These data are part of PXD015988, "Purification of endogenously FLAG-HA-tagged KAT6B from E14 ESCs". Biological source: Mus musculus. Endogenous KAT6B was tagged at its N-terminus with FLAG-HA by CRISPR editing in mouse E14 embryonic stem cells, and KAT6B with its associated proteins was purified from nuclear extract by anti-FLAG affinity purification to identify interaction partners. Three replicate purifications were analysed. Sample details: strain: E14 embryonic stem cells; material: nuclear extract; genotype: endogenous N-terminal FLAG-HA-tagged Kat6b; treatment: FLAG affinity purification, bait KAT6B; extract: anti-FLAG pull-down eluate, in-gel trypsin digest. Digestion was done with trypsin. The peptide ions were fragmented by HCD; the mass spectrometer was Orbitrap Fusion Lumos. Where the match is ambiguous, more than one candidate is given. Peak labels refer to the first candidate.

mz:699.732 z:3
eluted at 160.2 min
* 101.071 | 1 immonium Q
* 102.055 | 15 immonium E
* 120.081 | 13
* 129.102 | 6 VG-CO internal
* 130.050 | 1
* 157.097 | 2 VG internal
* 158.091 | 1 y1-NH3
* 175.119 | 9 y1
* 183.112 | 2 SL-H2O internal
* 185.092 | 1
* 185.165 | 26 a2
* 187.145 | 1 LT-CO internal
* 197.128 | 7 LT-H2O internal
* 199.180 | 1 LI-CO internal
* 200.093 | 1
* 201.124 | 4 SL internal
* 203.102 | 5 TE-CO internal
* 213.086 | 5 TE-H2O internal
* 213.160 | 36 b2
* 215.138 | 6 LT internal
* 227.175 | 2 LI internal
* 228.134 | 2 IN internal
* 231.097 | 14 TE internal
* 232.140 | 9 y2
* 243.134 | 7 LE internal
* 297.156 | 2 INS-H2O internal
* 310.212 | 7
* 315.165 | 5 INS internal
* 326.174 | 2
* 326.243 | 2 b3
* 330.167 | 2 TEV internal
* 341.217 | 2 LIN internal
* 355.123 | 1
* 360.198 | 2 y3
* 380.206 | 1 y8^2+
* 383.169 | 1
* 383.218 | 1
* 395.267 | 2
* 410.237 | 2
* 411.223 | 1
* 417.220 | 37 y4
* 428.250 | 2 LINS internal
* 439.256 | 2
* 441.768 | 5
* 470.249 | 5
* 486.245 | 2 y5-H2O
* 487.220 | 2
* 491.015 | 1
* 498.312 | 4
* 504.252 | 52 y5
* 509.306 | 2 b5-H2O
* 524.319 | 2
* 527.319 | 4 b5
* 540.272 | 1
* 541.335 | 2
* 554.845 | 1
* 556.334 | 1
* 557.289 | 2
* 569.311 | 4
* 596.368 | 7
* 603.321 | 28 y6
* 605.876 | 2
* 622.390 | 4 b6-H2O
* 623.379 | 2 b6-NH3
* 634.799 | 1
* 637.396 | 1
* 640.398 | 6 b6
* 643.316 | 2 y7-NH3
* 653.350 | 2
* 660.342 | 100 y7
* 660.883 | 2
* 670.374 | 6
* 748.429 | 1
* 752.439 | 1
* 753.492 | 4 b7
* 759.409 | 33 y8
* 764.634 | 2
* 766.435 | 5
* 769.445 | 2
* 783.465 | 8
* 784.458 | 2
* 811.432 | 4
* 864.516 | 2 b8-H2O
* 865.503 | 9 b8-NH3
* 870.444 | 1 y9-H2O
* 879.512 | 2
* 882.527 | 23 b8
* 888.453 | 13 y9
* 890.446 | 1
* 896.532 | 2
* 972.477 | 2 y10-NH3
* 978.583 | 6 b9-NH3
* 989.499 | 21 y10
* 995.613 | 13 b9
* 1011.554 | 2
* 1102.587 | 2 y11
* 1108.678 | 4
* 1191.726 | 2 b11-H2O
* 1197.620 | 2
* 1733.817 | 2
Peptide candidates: {"VLINSLLELLTEVGVSGQGR": "99%"}
Calculated monoisotopic mass: 2096.1841 Da
Bonds covered: 17 of 19
Taxon: Mus musculus
Residues the ladder does not order: V1-L2, N4-S5